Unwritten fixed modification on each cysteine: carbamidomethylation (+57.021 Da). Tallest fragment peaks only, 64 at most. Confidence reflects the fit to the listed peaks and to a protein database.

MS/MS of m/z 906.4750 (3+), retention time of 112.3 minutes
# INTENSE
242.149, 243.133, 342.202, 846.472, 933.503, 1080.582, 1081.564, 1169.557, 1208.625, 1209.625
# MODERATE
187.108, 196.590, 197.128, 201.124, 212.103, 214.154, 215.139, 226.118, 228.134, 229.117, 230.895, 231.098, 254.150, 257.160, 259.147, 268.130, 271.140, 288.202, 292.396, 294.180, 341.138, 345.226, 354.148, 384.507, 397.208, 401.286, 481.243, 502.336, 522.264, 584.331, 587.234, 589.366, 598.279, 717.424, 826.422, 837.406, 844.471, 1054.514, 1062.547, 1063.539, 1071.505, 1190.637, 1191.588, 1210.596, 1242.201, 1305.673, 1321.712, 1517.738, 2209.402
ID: IEVLQNELDDVQLQFSEQSTLIR
Confidence: firm, 99%
Mods: none | Elemental formula: C118H193N31O42 | Calculated mass: 2716.3919 Da | Share of listed intensity explained: 54% | Bond coverage: 13 of 22 | From protein: Golgin subfamily B member 1 (GOLGB1, Q14789) | Protein positions: 812-834 | Protein's organism: Homo sapiens | Precursor neutral mass: 2716.403 Da | Order not fixed by the main ion series: I1-E2, L4-E7, L8-D10, V11-Q12, Q14-F15, I22-R23
Peak identities:
  201.124 internal EV-CO
  214.154 internal LQ-CO
  215.139 a2
  228.134 internal VQ
  229.117 internal EV
  242.149 internal LQ
  243.133 b2
  288.202 y2
  342.202 b3
  401.286 y3
  502.336 y4
  589.366 y5
  717.424 y6
  826.422 b7
  846.472 y7
  933.503 y8
  1062.547 y9-H2O
  1063.539 y9-NH3
  1169.557 b10
  1191.588 y10-NH3
  1208.625 y10
  1209.625 y10 13C
  1321.712 y11

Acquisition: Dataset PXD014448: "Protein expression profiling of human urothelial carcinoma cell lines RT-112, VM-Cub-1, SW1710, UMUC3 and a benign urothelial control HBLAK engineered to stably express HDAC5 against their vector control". The sample was obtained from Homo sapiens. Sample conditions: strain: HBLAK; material: cultured cells; genotype: empty vector control; health: benign urothelial; medium: CnT-Prime epithelial culture medium. Protein cleavage by trypsin. Instrument used: Q Exactive. Fragmentation used: HCD.